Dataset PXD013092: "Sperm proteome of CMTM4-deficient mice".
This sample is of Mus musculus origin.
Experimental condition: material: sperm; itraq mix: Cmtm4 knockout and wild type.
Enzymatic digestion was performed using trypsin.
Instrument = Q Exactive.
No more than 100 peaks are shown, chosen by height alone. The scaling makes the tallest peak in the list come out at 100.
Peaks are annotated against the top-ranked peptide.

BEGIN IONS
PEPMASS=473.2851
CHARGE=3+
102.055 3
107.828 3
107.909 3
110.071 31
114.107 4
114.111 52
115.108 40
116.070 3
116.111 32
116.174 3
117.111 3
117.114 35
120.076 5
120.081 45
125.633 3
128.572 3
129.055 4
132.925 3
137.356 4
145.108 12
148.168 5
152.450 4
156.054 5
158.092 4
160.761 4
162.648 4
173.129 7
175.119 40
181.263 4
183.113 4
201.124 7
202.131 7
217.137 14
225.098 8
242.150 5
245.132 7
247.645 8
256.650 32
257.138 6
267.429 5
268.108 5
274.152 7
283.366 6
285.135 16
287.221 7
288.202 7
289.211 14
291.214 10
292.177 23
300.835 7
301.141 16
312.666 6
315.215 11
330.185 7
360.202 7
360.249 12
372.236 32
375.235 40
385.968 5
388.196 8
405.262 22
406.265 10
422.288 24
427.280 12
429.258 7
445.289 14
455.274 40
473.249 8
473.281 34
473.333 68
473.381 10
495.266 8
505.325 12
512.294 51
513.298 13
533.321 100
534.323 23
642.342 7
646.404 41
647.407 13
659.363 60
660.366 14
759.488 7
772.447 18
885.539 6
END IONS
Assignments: y1 175.119; y2 288.202; y3 375.235; y4 512.294; y4++ 256.650; y5 659.363; y5++ 330.185; y6 772.447; y7 885.539; b1 292.177; b2 405.262; b3 533.321; b4 646.404; b5 759.488; y1-NH3 158.092; y4-NH3 495.266; y4-H2O++ 247.645; y5-NH3 642.342; a3 505.325; int(SL-CO) 173.129; int(SL-H2O) 183.113; int(SL) 201.124; int(HS) 225.098; int(IQ) 242.150; int(FH-CO) 257.138; int(FH) 285.135; imm(H) 110.071; imm(F) 120.081; intact tag 145.108; reporter 114.107; reporter 114.111; reporter 115.108; reporter 116.111; reporter 117.111; reporter 117.114; b2 isotope 406.265; y4 isotope 513.298; b3 isotope 534.323; b4 isotope 647.407; y5 isotope 660.366
Top candidate: [iTRAQ4plex]-FIQLLFHSLR
Confidence: firm, 99%
Close rivals: -
Modifications: an iTRAQ 4-plex tag on the N-terminus
Elemental formula: C66[13C]3H108N17[15N]O14
Mass error: -2.0 ppm
Bonds covered: 9 of 9
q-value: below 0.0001
Protein: SPATA31 subfamily H member 1 (Spata31h1, A0A1W2P6U8)
Taxon: Mus musculus
Residues the ladder does not order: none